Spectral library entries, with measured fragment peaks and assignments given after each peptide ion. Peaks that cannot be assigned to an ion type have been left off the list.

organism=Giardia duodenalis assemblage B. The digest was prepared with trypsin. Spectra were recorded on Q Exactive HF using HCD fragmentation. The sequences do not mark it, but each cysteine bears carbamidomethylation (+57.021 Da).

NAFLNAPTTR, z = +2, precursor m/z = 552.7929
86.0971[61] "L/I immonium"
87.0558[12] "a1"
120.0810[95] "F immonium"
158.0923[77] "a2"
175.1188[29] "y1"
186.0872[53] "b2"
191.1179[7] "AF-CO internal"
219.1130[6] "AF internal"
233.1651[23] "FL-CO internal"
261.1600[11] "FL internal"
315.1453[10] "b3-H2O"
316.1285[8] "b3-NH3"
333.1555[64] "b3"
375.2047[5] "FLN internal"
446.2375[8] "b4"
457.2412[8] "y4-NH3"
474.2662[48] "y4"
545.3050[32] "y5"
659.3462[100] "y6"
772.4316[70] "y7"
919.5038[47] "y8"
Probability: 99%